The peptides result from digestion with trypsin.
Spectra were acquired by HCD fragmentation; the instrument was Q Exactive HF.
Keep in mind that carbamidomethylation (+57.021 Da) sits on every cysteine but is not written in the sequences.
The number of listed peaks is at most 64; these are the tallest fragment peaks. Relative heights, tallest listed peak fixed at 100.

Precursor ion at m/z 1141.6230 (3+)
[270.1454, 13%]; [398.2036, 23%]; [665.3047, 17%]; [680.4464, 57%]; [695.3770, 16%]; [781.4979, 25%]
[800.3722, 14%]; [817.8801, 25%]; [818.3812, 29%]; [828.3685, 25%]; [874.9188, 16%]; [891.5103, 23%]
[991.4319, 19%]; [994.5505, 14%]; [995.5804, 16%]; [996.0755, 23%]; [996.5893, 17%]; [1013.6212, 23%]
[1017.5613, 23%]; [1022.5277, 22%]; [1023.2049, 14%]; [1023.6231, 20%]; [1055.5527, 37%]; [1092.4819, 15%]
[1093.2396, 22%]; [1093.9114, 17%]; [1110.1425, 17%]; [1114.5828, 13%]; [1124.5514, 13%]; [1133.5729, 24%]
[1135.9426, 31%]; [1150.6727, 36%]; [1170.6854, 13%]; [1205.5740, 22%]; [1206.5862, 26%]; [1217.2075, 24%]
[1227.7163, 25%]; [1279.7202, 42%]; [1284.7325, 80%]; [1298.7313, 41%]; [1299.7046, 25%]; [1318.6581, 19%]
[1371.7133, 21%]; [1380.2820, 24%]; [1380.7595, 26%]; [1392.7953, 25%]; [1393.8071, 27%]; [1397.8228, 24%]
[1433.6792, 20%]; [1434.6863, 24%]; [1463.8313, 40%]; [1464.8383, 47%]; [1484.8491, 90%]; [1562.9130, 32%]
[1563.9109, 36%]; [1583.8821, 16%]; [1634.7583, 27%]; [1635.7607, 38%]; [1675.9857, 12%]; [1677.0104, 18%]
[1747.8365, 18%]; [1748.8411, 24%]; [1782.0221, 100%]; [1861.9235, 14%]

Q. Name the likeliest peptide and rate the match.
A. MLEGPHYYTILDSGGIIVAIEHSSRPINVIK (0.90)

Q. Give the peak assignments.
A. y13 13C 1464.84; y11 1279.72; y13 1463.83; b15 13C 1635.76; y14 13C 1563.91; y10 1150.67; y14 1562.91; prec-NH3 3+ 1135.94; b15 2+ 13C 818.38; y12 13C 1393.81; b15 1634.76; b10 13C 1206.59; b7 828.37; b15 2+ 817.88; y12 1392.80; b12 13C 1434.69; b16 13C 1748.84; y9 1013.62; y19 2+ 13C 996.08; b10 1205.57; b12 1433.68; b11 1318.66; b8 991.43; b16 1747.84; b6 665.30; y9-NH3 996.59; y19 2+ 995.58; b9 1092.48; a7 800.37; y15 1675.99